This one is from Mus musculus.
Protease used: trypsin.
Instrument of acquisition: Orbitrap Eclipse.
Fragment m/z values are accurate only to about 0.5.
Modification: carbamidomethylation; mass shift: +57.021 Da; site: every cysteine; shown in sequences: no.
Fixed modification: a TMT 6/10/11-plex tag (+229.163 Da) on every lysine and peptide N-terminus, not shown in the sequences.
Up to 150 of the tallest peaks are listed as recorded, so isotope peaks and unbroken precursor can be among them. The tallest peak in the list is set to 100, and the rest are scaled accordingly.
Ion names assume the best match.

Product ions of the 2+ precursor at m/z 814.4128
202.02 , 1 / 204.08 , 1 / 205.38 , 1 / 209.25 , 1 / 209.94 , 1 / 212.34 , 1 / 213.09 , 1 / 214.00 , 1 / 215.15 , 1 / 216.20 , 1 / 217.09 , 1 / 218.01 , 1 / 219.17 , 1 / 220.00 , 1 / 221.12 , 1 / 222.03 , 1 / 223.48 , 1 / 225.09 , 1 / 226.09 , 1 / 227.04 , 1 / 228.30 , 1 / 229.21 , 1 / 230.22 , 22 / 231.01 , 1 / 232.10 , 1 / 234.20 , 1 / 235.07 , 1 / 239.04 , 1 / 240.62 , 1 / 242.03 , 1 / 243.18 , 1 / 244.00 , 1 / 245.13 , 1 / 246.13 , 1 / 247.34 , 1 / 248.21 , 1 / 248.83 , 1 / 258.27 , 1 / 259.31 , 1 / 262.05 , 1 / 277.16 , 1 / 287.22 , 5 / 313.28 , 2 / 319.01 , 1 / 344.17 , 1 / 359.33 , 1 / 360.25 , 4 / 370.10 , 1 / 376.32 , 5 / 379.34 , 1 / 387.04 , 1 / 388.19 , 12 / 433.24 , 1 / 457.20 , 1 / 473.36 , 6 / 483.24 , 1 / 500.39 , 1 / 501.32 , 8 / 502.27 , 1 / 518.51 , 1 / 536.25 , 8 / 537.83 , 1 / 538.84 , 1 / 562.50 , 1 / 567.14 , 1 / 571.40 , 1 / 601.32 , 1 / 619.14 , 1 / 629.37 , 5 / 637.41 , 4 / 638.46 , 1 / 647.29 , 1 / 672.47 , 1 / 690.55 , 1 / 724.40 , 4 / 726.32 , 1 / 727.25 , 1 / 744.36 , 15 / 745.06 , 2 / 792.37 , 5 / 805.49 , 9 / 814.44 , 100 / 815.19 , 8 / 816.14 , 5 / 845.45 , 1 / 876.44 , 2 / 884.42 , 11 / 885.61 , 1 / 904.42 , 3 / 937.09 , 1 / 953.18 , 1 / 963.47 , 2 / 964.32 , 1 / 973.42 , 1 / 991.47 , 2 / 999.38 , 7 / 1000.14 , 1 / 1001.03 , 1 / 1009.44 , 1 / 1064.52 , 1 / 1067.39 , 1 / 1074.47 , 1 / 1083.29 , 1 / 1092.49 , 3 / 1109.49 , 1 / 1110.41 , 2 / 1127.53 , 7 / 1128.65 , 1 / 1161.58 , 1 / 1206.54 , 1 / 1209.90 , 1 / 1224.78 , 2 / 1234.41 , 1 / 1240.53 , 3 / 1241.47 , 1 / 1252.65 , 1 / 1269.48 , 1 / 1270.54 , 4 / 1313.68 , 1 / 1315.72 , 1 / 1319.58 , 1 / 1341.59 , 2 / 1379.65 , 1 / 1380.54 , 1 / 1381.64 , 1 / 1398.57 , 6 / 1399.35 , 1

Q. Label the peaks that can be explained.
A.
ion	m/z
y1 +K	376.32
y2 +C	536.25
y3 +T	637.41
y4 +S	724.40
y5 +C	884.42
y6 +D	999.38
y7 +Q	1127.53
y8 +I	1240.53
y9 +T	1341.59
b1 +G	287.22
b2 +T	388.19
b3 +I	501.32
b4 +Q	629.37
b5 +D	744.36
b6 +C	904.42
b7 +S	991.47
b8 +T	1092.49
b9 +C	1252.65
y1-NH3	359.33
y7-H2O	1109.49
y7-NH3	1110.41
b3-H2O	483.24
b5-H2O	726.32
b7-H2O	973.42
b8-H2O	1074.47
a1	259.31
a2	360.25
a3	473.36
a4	601.32
a6	876.44
a7	963.47
a8	1064.52
parent-H2O^2	805.49
b3 iso1	502.27
y3 iso1	638.46
b5-H2O iso1	727.25
y5 iso1	885.61
y7 iso1	1128.65
y8 iso1	1241.47

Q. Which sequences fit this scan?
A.
1. GTIQDCSTCK (99%)

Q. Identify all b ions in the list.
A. b1, b2, b3, b4, b5, b6, b7, b8 and b9.

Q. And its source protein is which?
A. Integrin alpha-1 (Itga1, Q3V3R4), residues 1057 to 1066.

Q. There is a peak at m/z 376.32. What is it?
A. m/z 376.32 represents y1, namely the last residue (K), charge 1+.

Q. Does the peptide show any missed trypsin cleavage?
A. The peptide contains none.